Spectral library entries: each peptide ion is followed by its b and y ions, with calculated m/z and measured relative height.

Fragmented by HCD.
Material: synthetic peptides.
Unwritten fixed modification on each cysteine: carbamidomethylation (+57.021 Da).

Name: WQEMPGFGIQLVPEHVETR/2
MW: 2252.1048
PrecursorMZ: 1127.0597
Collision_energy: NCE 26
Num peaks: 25
175.119 4 y1
276.167 6 y2
315.145 13 b2
405.209 8 y3
444.188 27 b3
504.278 3 y4
575.228 11 b4
641.337 9 y5
770.379 1 y6
839.949 42 y15^2
867.432 100 y7
876.371 7 b7
905.469 13 y16^2
933.392 1 b8
966.500 13 y8
969.991 10 y17^2
1046.476 7 b9
1079.584 8 y9
1174.535 1 b10
1207.643 11 y10
1287.619 5 b11
1320.727 2 y11
1377.749 9 y12
1386.688 17 b12
1678.891 10 y15

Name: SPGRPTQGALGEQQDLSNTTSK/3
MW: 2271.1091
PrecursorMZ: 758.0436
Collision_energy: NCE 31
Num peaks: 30
147.113 11 y1
185.092 19 b2
234.145 22 y2
335.193 19 y3
391.201 15 b8^2
398.215 22 b4
426.720 48 b9^2
436.240 15 y4
483.262 22 b10^2
511.773 22 b11^2
550.283 22 y5
576.294 22 b12^2
637.315 74 y6
640.323 15 b13^2
724.374 15 b7
746.368 7 y14^2
750.399 44 y7
761.866 7 b15^2
781.395 19 b8
818.408 7 b16^2
852.432 100 b9
865.426 74 y8
965.516 63 b10
993.485 48 y9
1022.538 44 b11
1121.543 26 y10
1151.580 48 b12
1250.586 7 y11
1279.639 15 b13
1307.607 37 y12

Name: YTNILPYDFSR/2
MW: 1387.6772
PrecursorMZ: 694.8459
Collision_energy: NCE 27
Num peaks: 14
265.118 6 b2
379.161 20 b3
392.685 2 y6^2
409.219 4 y3
449.227 2 y7^2
492.245 20 b4
524.246 1 y4
605.329 7 b5
687.310 2 y5
784.362 100 y6
897.446 44 y7
1010.531 7 y8
1124.573 12 y9
1225.621 1 y10

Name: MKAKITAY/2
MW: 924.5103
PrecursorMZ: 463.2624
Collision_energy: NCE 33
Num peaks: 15
182.081 100 y1
253.118 33 y2
260.143 17 b2
331.180 11 b3
354.166 6 y3
372.725 6 b7^2
397.742 24 y7^2
459.275 8 b4
467.250 3 y4
572.359 6 b5
595.345 9 y5
666.382 48 y6
673.407 7 b6
744.444 13 b7
794.477 25 y7

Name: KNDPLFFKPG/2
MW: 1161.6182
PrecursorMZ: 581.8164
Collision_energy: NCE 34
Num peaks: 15
173.092 100 y2
243.145 4 b2
301.187 10 y3
358.172 18 b3
448.255 2 y4
455.225 1 b4
544.300 1 b9^2
568.309 6 b5
595.324 2 y5
715.377 10 b6
805.461 6 y7
862.446 12 b7
920.488 1 y8
990.541 11 b8
1034.531 2 y9

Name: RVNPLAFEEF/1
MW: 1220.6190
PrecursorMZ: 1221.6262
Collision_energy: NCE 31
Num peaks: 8
256.177 19 b2
370.220 66 b3
580.357 20 b5
651.394 24 b6
798.462 16 b7
852.414 32 y7
927.505 100 b8
1056.547 98 b9

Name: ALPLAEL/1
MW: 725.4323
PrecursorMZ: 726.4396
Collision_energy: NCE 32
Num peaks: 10
132.102 1 y1
185.128 7 b2
261.145 3 y2
282.181 100 b3
332.182 12 y3
395.265 9 b4
445.266 3 y4
466.302 11 b5
542.318 91 y5
595.345 7 b6

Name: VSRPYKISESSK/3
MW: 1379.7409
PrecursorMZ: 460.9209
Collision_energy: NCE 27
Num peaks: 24
147.113 8 y1
187.108 3 b2
234.145 6 y2
321.177 14 y3
325.671 13 y6^2
343.209 10 b3
366.214 17 b6^2
389.719 5 y7^2
422.756 40 b7^2
450.219 11 y4
466.272 4 b8^2
519.777 4 y9^2
530.793 5 b9^2
537.251 100 y5
574.309 3 b10^2
597.828 7 y10^2
603.325 27 b5
617.825 7 b11^2
641.344 69 y11^2
650.336 49 y6
731.420 49 b6
778.430 3 y7
844.504 2 b7
1038.547 1 y9

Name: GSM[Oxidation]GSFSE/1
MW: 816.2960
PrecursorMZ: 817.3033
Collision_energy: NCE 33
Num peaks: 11
145.061 8 b2
148.060 16 y1
235.092 59 y2
292.096 100 b3
349.118 54 b4
382.161 36 y3
436.150 55 b5
526.214 21 y5
583.218 24 b6
670.250 15 b7
673.250 14 y6

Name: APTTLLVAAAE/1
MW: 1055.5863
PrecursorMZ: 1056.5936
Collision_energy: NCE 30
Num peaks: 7
270.145 17 b3
371.193 26 b4
484.277 86 b5
597.361 100 b6
696.429 77 b7
767.466 43 b8
838.503 20 b9

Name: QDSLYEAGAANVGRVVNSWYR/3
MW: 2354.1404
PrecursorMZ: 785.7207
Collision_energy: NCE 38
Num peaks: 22
175.119 43 y1
244.093 38 b2
331.125 25 b3
338.182 7 y2
444.209 5 b4
524.262 6 y3
568.802 6 y9^2
611.294 7 y4
618.336 4 y10^2
675.357 5 y11^2
710.876 9 y12^2
725.337 10 y5
746.394 10 y13^2
774.905 57 y14^2
810.424 100 y15^2
824.405 14 y6
874.945 91 y16^2
923.473 12 y7
956.477 90 y17^2
1013.019 17 y18^2
1056.535 28 y19^2
1114.048 6 y20^2

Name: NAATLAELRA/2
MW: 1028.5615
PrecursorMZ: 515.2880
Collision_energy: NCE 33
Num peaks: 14
186.087 81 b2
246.156 8 y2
257.124 39 b3
336.706 2 y6^2
358.172 13 b4
359.240 34 y3
387.229 2 y7^2
471.256 3 b5
488.283 27 y4
542.293 3 b6
559.320 82 y5
672.404 56 y6
773.452 100 y7
844.489 80 y8

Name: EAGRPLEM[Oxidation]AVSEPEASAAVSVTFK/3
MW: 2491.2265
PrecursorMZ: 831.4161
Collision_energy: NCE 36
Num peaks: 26
147.113 30 y1
201.087 14 b2
294.181 36 y2
395.229 69 y3
414.210 32 b4
450.716 61 b8^2
486.234 59 b9^2
494.297 26 y4
579.285 9 b11^2
581.329 90 y5
603.822 22 y12^2
624.346 23 b6
680.398 43 y6
751.435 56 y7
753.389 57 b7
822.472 47 y8
900.424 34 b8
909.504 63 y9
971.461 89 b9
980.541 75 y10
1070.530 33 b10
1109.584 29 y11
1157.562 17 b11
1206.636 100 y12
1286.604 64 b12
1422.711 19 y14

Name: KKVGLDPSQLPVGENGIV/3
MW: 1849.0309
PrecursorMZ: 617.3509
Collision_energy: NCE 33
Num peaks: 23
118.086 80 y1
129.102 20 b2^2
231.170 8 y2
257.197 4 b2
321.203 3 b6^2
356.266 4 b3
413.245 3 b8^2
477.274 13 b9^2
526.371 7 b5
533.816 30 b10^2
582.343 9 b11^2
631.877 20 b12^2
641.398 29 b6
660.388 12 b13^2
724.909 27 b14^2
781.930 9 b15^2
784.420 4 y8
810.441 100 b16^2
825.483 3 b8
866.983 14 b17^2
953.541 7 b9
1066.625 20 b10
1262.747 2 b12